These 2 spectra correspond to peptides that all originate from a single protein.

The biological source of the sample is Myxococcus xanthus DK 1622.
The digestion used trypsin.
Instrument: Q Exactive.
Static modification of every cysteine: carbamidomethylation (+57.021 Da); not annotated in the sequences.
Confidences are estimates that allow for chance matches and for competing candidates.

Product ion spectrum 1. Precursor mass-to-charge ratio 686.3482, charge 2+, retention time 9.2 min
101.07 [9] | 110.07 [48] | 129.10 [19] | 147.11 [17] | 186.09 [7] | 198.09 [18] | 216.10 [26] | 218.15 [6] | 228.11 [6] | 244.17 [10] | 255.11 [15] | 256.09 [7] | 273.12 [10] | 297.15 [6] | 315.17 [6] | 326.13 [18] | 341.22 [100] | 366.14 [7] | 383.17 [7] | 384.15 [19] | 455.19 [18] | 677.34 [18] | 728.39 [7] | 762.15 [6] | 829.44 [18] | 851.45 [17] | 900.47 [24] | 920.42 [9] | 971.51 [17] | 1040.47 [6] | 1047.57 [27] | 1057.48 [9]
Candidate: QGSQAATGASTAPPK
Est. probability: 0.99
Annotation:
101.07 [9] a1 | 110.07 [48] unassigned | 129.10 [19] y1-H2O | 147.11 [17] y1 | 186.09 [7] b2 | 198.09 [18] internal-SQ-H2O | 216.10 [26] internal-SQ | 218.15 [6] unassigned | 228.11 [6] unassigned | 244.17 [10] y2 | 255.11 [15] b3-H2O | 256.09 [7] b3-NH3 | 273.12 [10] b3 | 297.15 [6] unassigned | 315.17 [6] unassigned | 326.13 [18] unassigned | 341.22 [100] y3 | 366.14 [7] unassigned | 383.17 [7] b4-H2O | 384.15 [19] b4-NH3 | 455.19 [18] b5-NH3 | 677.34 [18] p-H2O^2 | 728.39 [7] y8 | 762.15 [6] unassigned | 829.44 [18] y9 | 851.45 [17] unassigned | 900.47 [24] y10 | 920.42 [9] unassigned | 971.51 [17] y11 | 1040.47 [6] unassigned | 1047.57 [27] unassigned | 1057.48 [9] unassigned

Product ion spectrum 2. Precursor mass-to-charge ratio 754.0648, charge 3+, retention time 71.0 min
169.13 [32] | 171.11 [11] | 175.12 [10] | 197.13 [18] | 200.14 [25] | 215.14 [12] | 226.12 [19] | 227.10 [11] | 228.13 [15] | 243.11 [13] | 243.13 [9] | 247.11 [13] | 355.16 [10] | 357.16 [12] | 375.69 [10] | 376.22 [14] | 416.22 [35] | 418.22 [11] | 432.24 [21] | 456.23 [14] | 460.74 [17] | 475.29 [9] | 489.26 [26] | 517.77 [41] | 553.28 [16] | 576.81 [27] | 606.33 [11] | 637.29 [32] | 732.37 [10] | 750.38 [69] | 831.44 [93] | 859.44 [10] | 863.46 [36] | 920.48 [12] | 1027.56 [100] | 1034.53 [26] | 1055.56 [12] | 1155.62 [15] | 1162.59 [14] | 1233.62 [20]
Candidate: HGLEAEILGGGAGAPVPQMVATGK
Est. probability: 0.99
Annotation:
169.13 [32] internal-PV-CO | 171.11 [11] internal-GL | 175.12 [10] unassigned | 197.13 [18] internal-PV | 200.14 [25] unassigned | 215.14 [12] internal-LE-CO | 226.12 [19] internal-PQ | 227.10 [11] unassigned | 228.13 [15] internal-LGG | 243.11 [13] internal-GGGA | 243.13 [9] internal-LE | 247.11 [13] unassigned | 355.16 [10] unassigned | 357.16 [12] internal-PQM | 375.69 [10] b7^2 | 376.22 [14] y4 | 416.22 [35] y8^2 | 418.22 [11] unassigned | 432.24 [21] b8^2 | 456.23 [14] internal-VPQM | 460.74 [17] b9^2 | 475.29 [9] y5 | 489.26 [26] b10^2 | 517.77 [41] b11^2 | 553.28 [16] b12^2 | 576.81 [27] unassigned | 606.33 [11] y6 | 637.29 [32] b6 | 732.37 [10] b7-H2O | 750.38 [69] b7 | 831.44 [93] y8 | 859.44 [10] unassigned | 863.46 [36] b8 | 920.48 [12] b9 | 1027.56 [100] y10 | 1034.53 [26] b11 | 1055.56 [12] unassigned | 1155.62 [15] y12 | 1162.59 [14] b13 | 1233.62 [20] b14

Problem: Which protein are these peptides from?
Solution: Thiamine pyrimidine synthase (MXAN_2831, Q1D8I1).

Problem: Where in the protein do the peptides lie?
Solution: QGSQAATGASTAPPK (30-44), HGLEAEILGGGAGAPVPQMVATGK (78-101).

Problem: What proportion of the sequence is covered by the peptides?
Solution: Residues covered: 39; residues in the protein: 344; coverage: 11%.